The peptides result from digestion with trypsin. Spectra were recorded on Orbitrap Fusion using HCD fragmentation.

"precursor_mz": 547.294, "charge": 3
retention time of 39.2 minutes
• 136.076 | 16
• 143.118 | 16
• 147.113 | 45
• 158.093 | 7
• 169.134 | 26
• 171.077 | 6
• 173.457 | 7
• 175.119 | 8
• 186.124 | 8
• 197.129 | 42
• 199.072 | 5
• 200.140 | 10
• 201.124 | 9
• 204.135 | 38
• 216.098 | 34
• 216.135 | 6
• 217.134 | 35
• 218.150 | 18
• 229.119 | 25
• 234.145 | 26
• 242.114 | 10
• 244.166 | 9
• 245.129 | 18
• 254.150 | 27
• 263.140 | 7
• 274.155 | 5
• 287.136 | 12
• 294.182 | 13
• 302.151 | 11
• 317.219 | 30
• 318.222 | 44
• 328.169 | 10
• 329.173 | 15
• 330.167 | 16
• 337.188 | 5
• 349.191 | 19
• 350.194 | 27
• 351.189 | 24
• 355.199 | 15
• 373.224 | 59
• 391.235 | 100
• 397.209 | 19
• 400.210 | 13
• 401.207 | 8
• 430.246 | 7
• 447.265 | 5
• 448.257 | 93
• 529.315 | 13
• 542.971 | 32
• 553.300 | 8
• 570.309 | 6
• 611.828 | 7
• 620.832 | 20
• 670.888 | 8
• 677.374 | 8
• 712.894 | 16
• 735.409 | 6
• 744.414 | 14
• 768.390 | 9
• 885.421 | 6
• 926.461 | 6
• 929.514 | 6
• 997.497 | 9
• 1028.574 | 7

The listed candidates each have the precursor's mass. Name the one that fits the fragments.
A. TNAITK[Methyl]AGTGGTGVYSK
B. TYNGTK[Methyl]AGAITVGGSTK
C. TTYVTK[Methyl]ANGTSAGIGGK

(A)
The b and y ions that match come to 14 for A, 1 for B and 3 for C.

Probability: 0.90
Peak identities: 147.113 [y1] | 234.145 [y2] | 397.209 [y3] | 553.300 [y5] | 768.390 [y8] | 926.461 [y10] | 997.497 [y11] | 570.309 [y12^2] | 620.832 [y13^2] | 677.374 [y14^2] | 712.894 [y15^2] | 216.098 [b2] | 287.136 [b3] | 929.514 [b10] | 216.135 [y2-18] | 611.828 [y13-18^2] | 199.072 [b2-17] | 136.076 [Imm-Y]